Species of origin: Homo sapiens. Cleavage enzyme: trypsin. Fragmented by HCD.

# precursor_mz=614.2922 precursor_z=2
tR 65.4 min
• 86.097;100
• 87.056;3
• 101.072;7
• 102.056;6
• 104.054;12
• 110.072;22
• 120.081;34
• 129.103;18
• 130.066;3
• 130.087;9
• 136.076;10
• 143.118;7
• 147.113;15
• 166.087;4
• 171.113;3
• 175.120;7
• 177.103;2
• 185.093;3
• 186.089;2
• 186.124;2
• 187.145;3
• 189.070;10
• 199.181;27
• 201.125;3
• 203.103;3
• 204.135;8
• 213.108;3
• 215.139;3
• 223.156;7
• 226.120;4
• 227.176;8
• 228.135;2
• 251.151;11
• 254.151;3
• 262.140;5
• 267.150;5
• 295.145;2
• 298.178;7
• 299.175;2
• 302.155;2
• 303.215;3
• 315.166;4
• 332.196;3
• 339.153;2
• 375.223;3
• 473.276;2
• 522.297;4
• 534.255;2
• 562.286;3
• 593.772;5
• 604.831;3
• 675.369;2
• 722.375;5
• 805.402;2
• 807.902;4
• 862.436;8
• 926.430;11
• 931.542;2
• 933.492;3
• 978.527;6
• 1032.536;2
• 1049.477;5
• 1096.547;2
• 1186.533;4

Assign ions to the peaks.
86.097 = imm L/I, 102.056 = imm E, 104.054 = imm M, 120.081 = imm F, 129.103 = y1-H2O+, 130.087 = y1-NH3+, 143.118 = int(GI-CO), 147.113 = y1+, 171.113 = int(GI), 189.070 = b2+, 228.135 = int(GIG), 262.140 = y2+, 302.155 = b3+, 375.223 = y3+, 522.297 = y4+, 722.375 = y6+, 862.436 = y8-CH4SO+, 926.430 = y8+, 1032.536 = y10-CH4SO+, 1096.547 = y10+

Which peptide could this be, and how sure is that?
MGIGM(+15.99)AEFLDK
Conf.: near certain

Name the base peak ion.
For m/z 86.097, the assignment is imm L/I: the immonium ion of leucine or isoleucine.